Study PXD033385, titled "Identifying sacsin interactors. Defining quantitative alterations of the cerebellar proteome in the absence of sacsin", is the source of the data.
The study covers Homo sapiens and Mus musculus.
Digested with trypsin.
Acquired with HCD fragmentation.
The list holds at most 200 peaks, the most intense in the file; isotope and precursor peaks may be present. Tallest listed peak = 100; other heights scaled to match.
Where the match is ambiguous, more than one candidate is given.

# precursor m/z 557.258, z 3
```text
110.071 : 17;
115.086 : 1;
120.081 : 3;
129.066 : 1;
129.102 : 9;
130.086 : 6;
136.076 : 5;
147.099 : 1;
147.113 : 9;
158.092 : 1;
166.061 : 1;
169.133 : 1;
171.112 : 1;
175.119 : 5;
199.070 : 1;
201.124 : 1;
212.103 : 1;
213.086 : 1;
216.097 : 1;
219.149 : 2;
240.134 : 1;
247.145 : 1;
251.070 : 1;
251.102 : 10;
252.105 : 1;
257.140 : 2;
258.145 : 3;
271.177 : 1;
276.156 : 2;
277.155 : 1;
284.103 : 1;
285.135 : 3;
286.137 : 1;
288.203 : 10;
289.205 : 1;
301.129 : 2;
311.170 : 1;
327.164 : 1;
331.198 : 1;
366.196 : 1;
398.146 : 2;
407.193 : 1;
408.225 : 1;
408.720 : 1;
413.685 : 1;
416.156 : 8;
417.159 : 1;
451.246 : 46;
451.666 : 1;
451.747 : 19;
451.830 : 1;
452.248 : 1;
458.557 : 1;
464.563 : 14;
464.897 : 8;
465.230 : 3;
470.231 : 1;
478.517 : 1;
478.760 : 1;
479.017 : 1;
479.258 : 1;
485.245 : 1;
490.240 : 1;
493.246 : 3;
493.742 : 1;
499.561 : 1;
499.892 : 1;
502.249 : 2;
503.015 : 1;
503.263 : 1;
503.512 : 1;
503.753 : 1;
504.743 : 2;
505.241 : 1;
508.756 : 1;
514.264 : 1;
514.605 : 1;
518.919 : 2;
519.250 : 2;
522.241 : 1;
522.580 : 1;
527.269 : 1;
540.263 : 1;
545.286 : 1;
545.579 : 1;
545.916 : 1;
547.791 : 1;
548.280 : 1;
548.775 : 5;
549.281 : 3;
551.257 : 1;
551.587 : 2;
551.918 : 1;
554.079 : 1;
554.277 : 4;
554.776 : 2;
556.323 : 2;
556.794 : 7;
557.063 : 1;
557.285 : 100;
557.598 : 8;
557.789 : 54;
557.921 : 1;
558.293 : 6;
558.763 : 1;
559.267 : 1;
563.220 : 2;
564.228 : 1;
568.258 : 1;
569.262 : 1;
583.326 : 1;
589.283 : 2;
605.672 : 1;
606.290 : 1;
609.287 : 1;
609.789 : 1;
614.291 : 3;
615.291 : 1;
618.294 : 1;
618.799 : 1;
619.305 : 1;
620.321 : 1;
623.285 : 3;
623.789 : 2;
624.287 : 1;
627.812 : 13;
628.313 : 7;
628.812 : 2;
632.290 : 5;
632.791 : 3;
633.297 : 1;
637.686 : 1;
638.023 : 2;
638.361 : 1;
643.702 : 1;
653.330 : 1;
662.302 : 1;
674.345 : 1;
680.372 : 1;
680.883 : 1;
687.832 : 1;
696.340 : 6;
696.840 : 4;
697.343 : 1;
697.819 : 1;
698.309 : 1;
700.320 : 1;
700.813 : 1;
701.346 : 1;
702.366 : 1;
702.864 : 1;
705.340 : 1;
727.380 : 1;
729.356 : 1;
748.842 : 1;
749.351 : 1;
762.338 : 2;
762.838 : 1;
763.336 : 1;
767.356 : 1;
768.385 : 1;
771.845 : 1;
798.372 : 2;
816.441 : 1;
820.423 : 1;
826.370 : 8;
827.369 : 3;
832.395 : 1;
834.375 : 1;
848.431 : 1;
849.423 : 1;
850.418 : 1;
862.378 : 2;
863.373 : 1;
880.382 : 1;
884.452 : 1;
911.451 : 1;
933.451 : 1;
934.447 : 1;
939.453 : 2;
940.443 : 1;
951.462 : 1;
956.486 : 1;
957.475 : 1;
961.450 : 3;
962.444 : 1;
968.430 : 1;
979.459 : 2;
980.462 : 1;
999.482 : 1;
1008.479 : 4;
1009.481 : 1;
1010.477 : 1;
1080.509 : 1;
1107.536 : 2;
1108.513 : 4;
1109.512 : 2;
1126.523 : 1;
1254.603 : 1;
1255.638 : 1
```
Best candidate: DYHFVTSREQMEK
Reliability: 0.99
Backbone bonds with an ion: 9 of 12; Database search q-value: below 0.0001; Precursor neutral mass: 1668.752 Da
Peaks accounted for:
m/z 110.071: imm. H
m/z 120.081: imm. F
m/z 129.102: y1-H2O
m/z 130.086: y1-NH3
m/z 136.076: imm. Y
m/z 147.113: y1
m/z 251.102: a2
m/z 252.105: a2 M+1
m/z 258.145: y2-H2O
m/z 276.156: y2
m/z 398.146: b3-H2O
m/z 407.193: y3
m/z 416.156: b3
m/z 417.159: b3 M+1
m/z 464.563: y11+++
m/z 464.897: y11+++ M+1
m/z 465.230: y11+++ M+2
m/z 504.743: y8++
m/z 505.241: y8++ M+1
m/z 518.919: y12+++
m/z 519.250: y12+++ M+1
m/z 551.257: parent-H2O+++
m/z 551.587: parent-NH3+++
m/z 551.918: parent-NH3+++ M+1
m/z 554.277: y9++
m/z 554.776: y9++ M+1
m/z 563.220: b4
m/z 564.228: b4 M+1
m/z 568.258: b9++
m/z 618.799: y10-H2O++
m/z 619.305: y10-H2O++ M+1
m/z 623.285: b10-H2O++
m/z 623.789: b10-H2O++ M+1
m/z 624.287: b10-H2O++ M+2
m/z 627.812: y10++
m/z 628.313: y10++ M+1
m/z 628.812: y10++ M+2
m/z 632.290: b10++
m/z 632.791: b10++ M+1
m/z 633.297: b10++ M+2
m/z 662.302: b5
m/z 687.832: y11-NH3++
m/z 696.340: y11++
m/z 696.840: y11++ M+1
m/z 697.343: y11++ M+2
m/z 697.819: b11++
m/z 762.338: b12++
m/z 762.838: b12++ M+1
m/z 763.336: b12++ M+2
m/z 1008.479: y8
m/z 1009.481: y8 M+1
m/z 1010.477: y8 M+2
m/z 1107.536: y9
m/z 1254.603: y10